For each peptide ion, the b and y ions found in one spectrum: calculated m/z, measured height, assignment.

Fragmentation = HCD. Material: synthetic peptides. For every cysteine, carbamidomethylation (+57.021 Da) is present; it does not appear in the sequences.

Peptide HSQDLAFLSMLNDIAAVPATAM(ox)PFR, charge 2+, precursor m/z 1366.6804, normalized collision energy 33
<peaks>
175.119 (37) y1
225.098 (65) b2
353.157 (25) b3
419.240 (39) y3
468.184 (75) b4
581.268 (55) b5
652.305 (92) b6
799.373 (79) b7
906.450 (100) y8
912.457 (30) b8
1130.530 (46) b10
1472.684 (31) b13
</peaks>

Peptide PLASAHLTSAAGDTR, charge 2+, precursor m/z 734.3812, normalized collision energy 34
<peaks>
175.119 (45) y1
211.144 (20) b2
276.167 (100) y2
282.181 (9) b3
369.213 (7) b4
440.250 (7) b5
514.760 (3) y10(2+)
519.252 (3) y5
577.309 (16) b6
590.289 (8) y6
677.321 (11) y7
690.393 (6) b7
778.369 (37) y8
791.441 (5) b8
891.453 (21) y9
1028.512 (15) y10
1099.549 (3) y11
1186.581 (6) y12
1192.596 (4) b13
</peaks>

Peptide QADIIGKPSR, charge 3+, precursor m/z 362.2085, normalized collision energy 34
<peaks>
175.119 (40) y1
180.106 (7) y3(2+)
200.103 (2) b2
244.153 (2) y4(2+)
262.151 (11) y2
272.664 (6) y5(2+)
315.130 (4) b3
329.206 (10) y6(2+)
359.204 (100) y3
385.748 (3) y7(2+)
443.261 (2) y8(2+)
487.299 (8) y4
544.320 (85) y5
657.404 (26) y6
770.488 (1) y7
</peaks>

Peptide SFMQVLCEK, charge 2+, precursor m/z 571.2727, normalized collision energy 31
<peaks>
147.113 (35) y1
235.108 (100) b2
276.155 (25) y2
366.148 (10) b3
388.702 (5) y6(2+)
436.186 (71) y3
454.222 (12) y7(2+)
494.207 (9) b4
549.270 (71) y4
593.275 (1) b5
648.339 (62) y5
776.397 (54) y6
907.438 (61) y7
</peaks>

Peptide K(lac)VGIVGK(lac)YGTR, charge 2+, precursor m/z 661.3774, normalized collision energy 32
<peaks>
175.119 (8) y1
276.167 (1) y2
300.192 (31) b2
333.188 (7) y3
357.213 (32) b3
377.198 (1) y6(2+)
426.732 (2) y7(2+)
470.297 (11) b4
483.274 (1) y8(2+)
496.251 (8) y4
569.366 (3) b5
696.367 (4) y5
753.389 (39) y6
826.503 (1) b7
852.457 (52) y7
965.541 (7) y8
1022.563 (100) y9
1121.631 (11) y10
</peaks>

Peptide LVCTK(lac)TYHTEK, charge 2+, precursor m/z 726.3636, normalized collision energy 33
<peaks>
147.113 (30) y1
213.160 (71) b2
276.155 (20) y2
377.203 (54) y3
489.748 (7) y7(2+)
514.262 (77) y4
540.272 (14) y8(2+)
677.325 (50) y5
778.373 (90) y6
978.489 (77) y7
1079.537 (100) y8
</peaks>

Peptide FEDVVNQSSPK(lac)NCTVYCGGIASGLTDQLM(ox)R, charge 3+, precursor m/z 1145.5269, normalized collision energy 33
<peaks>
175.119 (85) y1
277.118 (27) b2
322.154 (13) y2
392.145 (100) b3
491.214 (48) b4
563.297 (39) y4
678.324 (20) y5
704.325 (12) b6
779.372 (49) y6
832.384 (30) b7
892.456 (13) y7
949.477 (44) y8
1006.448 (17) b9
1036.509 (82) y9
1107.546 (97) y10
1334.673 (41) y13
</peaks>

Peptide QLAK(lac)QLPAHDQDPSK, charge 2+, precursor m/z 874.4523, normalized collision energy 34
<peaks>
147.113 (7) y1
234.145 (15) y2
242.150 (26) b2
313.187 (32) b3
331.198 (57) y3
446.225 (8) y4
513.303 (16) b4
574.283 (10) y5
641.362 (6) b5
689.310 (16) y6
826.369 (15) y7
897.406 (10) y8
994.459 (100) y9
1107.543 (25) y10
1235.601 (8) y11
1417.707 (7) b12
1435.718 (7) y12
1506.755 (14) y13
</peaks>